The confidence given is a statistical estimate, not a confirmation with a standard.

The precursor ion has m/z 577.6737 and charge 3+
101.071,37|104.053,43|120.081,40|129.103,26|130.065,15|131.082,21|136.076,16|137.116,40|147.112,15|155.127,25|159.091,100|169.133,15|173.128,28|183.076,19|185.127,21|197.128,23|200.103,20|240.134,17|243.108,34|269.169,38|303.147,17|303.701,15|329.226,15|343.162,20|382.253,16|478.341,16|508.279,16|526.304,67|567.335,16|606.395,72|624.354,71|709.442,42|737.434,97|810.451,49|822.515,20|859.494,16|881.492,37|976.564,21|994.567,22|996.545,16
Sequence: IR[Label:13C(6)15N(4)]VVQMLGSLGGQINK[Label:13C(6)15N(2)]
ID confidence: high, 99%
Modified residues: a heavy SILAC label on R2 and a heavy SILAC label on K16 | Mass error: +0.1 ppm | Cleavages seen: 10 of 15 | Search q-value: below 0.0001 | Source protein: DNA-dependent protein kinase catalytic subunit (PRKDC, P78527) | Protein positions: 853-868 | Measured neutral mass: 1729.999 Da | Residues the ladder does not order: I1-V4, G8-S9, G12-Q13
Fragment ions: 155.127 -> y_1 +K[Label:13C(6)15N(2)] | 269.169 -> y_2 +N | 382.253 -> y_3 +I | 567.335 -> y_5 +GQ | 624.354 -> y_6 +G | 881.492 -> y_9 +GSL | 478.341 -> b_4 | 606.395 -> b_5 +Q | 303.701 -> b_5++ | 737.434 -> b_6 +M | 994.567 -> b_9 +LGS | 137.116 -> y_1-H2O | 976.564 -> b_9-H2O | 709.442 -> a_6 | 243.108 -> internal GGQ | 101.071 -> Q immonium | 104.053 -> M immonium

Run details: This one is from Homo sapiens. Conditions of this sample: strain: HEK293T; material: nuclear extract pull-down; extract: mononucleosome pull-down, in-gel digest; bait: H2AK119ub1 mononucleosome and unmodified H2A mononucleosome mixed. Enzyme used for proteolysis: trypsin. MS instrument: Q Exactive | fragmentation: HCD.